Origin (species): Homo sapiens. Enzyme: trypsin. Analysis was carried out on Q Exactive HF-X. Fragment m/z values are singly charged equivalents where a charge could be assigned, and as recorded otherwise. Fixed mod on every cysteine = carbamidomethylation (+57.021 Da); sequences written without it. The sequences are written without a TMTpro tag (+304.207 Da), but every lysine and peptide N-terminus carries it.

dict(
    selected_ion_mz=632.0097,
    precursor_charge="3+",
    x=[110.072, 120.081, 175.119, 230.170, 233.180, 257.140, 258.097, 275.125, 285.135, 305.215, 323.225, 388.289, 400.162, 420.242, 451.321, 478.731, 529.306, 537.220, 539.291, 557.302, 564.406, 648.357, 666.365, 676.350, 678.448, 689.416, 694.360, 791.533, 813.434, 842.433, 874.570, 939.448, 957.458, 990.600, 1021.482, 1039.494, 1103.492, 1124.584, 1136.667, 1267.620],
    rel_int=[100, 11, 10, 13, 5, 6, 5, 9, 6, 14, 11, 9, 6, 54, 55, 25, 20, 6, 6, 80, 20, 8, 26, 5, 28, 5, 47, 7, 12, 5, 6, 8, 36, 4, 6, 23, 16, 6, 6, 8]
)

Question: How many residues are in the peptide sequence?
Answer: 10 residues in total.

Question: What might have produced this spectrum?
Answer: DHHFDM(+15.99)INIK
P(correct): 99%

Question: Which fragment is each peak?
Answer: 451.32 [y1] | 564.41 [y2] | 678.45 [y3] | 791.53 [y4] | 420.24 [b1] | 557.30 [b2] | 694.36 [b3] | 478.73 [b5^2] | 1103.49 [b6] | 874.57 [y5-CH4SO] | 1136.67 [y7-CH4SO] | 539.29 [b2-H2O] | 676.35 [b3-H2O] | 1039.49 [b6-CH4SO] | 529.31 [a2] | 666.37 [a3] | 257.14 [int(HF-CO)] | 275.13 [int(HH)] | 285.14 [int(HF)] | 400.16 [int(HFD)] | 537.22 [int(HHFD)] | 110.07 [imm H] | 120.08 [imm F] | 305.22 [intact tag]